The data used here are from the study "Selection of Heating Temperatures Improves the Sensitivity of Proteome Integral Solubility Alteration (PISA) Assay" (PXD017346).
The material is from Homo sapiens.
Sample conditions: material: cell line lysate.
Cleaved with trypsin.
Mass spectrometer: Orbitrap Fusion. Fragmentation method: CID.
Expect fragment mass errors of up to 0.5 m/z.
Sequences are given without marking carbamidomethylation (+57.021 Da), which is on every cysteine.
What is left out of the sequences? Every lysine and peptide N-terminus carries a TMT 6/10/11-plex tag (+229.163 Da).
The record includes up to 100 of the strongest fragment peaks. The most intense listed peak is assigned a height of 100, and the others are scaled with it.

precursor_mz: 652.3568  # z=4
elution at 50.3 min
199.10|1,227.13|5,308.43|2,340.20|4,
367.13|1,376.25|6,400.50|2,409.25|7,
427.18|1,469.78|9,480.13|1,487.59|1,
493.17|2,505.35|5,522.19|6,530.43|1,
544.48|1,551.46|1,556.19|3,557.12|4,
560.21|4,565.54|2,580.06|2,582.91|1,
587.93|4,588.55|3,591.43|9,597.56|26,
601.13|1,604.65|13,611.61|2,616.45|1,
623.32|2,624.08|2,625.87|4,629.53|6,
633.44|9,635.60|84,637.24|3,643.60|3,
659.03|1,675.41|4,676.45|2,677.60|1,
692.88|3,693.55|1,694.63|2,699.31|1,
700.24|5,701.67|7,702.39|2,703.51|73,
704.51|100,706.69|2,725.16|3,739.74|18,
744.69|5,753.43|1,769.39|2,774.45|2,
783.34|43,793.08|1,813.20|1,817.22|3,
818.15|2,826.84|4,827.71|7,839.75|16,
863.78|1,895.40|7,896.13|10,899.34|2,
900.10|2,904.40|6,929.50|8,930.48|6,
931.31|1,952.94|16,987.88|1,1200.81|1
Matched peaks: y1 376.25, y2 505.35, y3 633.44, y4 704.51, y10^3 469.78, y11^2 739.74, y12^2 783.34, y13^2 839.75, y15^2 952.94, y15^3 635.60, b4 604.65, b5 703.51, b7 929.50, b12^2 725.16, b7 13C 930.48
Proposed peptide: GLFGVPELSAPEGFHIAQEK with a sodium ion in place of a proton (+21.982 Da) (unlocalised) [good]
Taxon: Homo sapiens